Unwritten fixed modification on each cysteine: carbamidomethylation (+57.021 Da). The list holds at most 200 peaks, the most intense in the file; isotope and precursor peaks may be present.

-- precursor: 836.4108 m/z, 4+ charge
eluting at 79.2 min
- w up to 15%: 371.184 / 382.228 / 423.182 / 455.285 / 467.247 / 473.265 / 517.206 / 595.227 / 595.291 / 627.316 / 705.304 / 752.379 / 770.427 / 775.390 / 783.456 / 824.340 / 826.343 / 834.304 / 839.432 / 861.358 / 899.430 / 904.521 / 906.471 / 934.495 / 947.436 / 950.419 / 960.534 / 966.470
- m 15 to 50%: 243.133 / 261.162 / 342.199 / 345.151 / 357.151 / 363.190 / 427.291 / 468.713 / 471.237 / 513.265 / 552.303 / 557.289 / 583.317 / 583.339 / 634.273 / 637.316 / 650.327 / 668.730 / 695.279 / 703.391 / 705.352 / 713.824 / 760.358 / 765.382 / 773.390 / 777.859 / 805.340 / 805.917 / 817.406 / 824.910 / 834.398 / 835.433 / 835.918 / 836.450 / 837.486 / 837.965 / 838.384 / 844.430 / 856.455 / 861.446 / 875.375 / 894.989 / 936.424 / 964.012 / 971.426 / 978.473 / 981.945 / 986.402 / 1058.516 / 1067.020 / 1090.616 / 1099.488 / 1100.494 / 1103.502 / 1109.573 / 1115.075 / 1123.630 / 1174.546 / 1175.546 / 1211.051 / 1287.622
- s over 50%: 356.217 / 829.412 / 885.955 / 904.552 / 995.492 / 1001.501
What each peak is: 829.412: y14²⁺, 885.955: y15²⁺, 650.327: y5, 834.398: b15-H2O²⁺, 1100.494: b10 M+1, 1287.622: y11, 1174.546: y10, 468.713: b9²⁺, 936.424: b9, 1099.488: b10, 1175.546: y10 M+1, 363.190: y3, 777.859: b14-H2O²⁺, 1103.502: y9, 899.430: b16-NH3²⁺
ID: GIADPDHMVYLQTMLEQILATSQHTWSEK
P(correct): 90%
Mods: none
Precursor error: +2.4 ppm
Explained intensity: 23%
Backbone bonds with an ion: 9 of 28

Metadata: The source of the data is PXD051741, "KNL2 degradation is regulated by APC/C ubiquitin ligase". Organism: Arabidopsis thaliana. The sample: extract: IgG bead affinity purification, in-gel tryptic digest. Cleaved with trypsin. Which instrument? maXis.